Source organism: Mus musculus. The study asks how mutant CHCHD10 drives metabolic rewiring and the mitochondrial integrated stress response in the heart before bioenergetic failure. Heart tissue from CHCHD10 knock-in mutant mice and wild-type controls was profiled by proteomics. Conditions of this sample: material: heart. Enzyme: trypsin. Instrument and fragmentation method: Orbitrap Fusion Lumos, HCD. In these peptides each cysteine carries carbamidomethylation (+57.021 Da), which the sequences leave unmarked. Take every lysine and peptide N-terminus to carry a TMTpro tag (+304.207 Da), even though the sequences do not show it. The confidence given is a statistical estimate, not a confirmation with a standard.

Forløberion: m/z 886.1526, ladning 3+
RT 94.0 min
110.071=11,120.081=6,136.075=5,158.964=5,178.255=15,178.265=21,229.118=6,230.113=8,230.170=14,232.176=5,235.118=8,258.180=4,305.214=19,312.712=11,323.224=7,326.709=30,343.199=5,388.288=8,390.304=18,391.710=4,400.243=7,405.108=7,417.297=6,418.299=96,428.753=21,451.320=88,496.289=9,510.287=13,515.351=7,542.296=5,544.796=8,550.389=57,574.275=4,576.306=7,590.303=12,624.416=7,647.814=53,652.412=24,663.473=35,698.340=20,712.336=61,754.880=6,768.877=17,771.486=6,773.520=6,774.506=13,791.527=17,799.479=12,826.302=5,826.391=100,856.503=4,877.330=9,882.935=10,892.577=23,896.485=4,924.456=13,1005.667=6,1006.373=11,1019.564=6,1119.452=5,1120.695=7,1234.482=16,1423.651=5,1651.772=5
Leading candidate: IPHFGYCDEIDLTQLVK
Chance of being right: 99%
Modifications: only the fixed ones
Elemental formula: C109[13C]14H192N24[15N]4O34S
Theoretical neutral mass: 2655.4228 Da
Share of listed intensity explained: 80%
Protein: Lipoamide acyltransferase component of branched-chain alpha-keto acid dehydrogenase complex, mitochondrial (Dbt, P53395)
Neutral mass: 2655.436 Da
Order taken from the database: none
Assignments: imm. H 110.071; imm. F 120.081; imm. Y 136.075; internal ID 229.118; internal TQ 230.113; internal PH 235.118; whole tag 305.214; b3^2+ 326.709; internal LTQ 343.199; a1 390.304; b4^2+ 400.243; internal CDE 405.108; b1 418.299; b5^2+ 428.753; y1 451.320; b6^2+ 510.287; b2 515.351; y2 550.389; b7^2+ 590.303; a3 624.416; b8^2+ 647.814; b3 652.412; y3 663.473; b9^2+ 712.336; b10^2+ 768.877; a4 771.486; y4-18 773.520; y4-17 774.506; y4 791.527; b4 799.479; b11^2+ 826.391; b5 856.503; b12^2+ 882.935; y5 892.577; b13-18^2+ 924.456; y6 1005.667; b6 1019.564; y7 1120.695; b9 1423.651; b11 1651.772